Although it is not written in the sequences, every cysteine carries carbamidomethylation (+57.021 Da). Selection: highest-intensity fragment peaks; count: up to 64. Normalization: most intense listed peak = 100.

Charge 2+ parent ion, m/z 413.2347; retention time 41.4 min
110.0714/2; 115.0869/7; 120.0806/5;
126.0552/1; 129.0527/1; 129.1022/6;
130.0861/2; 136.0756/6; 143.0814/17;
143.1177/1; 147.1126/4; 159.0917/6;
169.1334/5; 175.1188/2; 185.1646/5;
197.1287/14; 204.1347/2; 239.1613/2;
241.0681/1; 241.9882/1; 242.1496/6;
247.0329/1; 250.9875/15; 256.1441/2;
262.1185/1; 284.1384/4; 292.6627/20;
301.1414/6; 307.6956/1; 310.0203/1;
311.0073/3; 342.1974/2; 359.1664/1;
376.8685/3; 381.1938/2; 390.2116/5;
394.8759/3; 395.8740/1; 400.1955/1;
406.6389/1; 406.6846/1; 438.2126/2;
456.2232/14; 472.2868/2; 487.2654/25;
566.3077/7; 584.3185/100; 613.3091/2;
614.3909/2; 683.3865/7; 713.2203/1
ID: AAVPPWGK
Posterior probability: 0.99
Modifications: none
Cleavages seen: 6 of 7
Protein match: ATP-binding cassette sub-family C member 11 (ABCC11, Q96J66)
Protein's organism: Homo sapiens
Observed mass: 824.455 Da
Stretches of unproven order: none
Peak identities: 147.1126 -> y1, 204.1347 -> y2, 390.2116 -> y3, 487.2654 -> y4, 584.3185 -> y5, 292.6627 -> y5^2, 683.3865 -> y6, 342.1974 -> y6^2, 143.0814 -> b2, 242.1496 -> b3, 129.1022 -> y1-H2O, 130.0861 -> y1-NH3, 115.0869 -> a2, 169.1334 -> VP-CO internal, 197.1287 -> VP internal, 256.1441 -> PW-CO internal, 284.1384 -> PW internal, 381.1938 -> PPW internal, 438.2126 -> PPWG internal, 159.0917 -> Imm-W

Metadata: The sample material stems from Homo sapiens. Peptides were produced with trypsin as the protease. Precursors were fragmented using HCD.